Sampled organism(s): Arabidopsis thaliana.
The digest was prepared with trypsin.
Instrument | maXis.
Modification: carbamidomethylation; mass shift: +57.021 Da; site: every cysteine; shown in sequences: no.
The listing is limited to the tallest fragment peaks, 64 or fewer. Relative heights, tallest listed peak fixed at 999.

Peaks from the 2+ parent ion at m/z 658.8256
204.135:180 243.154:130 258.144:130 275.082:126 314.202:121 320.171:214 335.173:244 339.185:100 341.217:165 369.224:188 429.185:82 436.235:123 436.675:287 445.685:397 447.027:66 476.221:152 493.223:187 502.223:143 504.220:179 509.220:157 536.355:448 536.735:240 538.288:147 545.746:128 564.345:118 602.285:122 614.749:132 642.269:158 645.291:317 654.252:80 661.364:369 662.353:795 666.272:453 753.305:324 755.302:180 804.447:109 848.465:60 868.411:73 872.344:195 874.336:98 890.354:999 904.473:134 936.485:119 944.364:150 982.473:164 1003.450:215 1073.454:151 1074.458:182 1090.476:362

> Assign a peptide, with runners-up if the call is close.
ILSLHSGCNMGK
Probability correct: 0.99

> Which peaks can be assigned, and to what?
204.135	y2
275.082	internal-CN
314.202	b3
335.173	y3
436.675	y8-H2O 2+
445.685	y8 2+
493.223	y9-H2O 2+
502.223	y9 2+
536.355	a5
536.735	y10-H2O 2+
545.746	y10 2+
564.345	b5
602.285	y11 2+
666.272	y6
753.305	y7
872.344	y8-H2O
890.354	y8
982.473	b9
1003.450	y9
1073.454	y10-NH3
1074.458	y10-NH3 isotope
1090.476	y10

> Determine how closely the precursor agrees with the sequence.
Error in ppm: -0.8 (calculated m/z 658.8261).

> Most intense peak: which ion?
That peak, m/z 890.354, is y8: the last 8 residues (HSGCNMGK), charge 1+.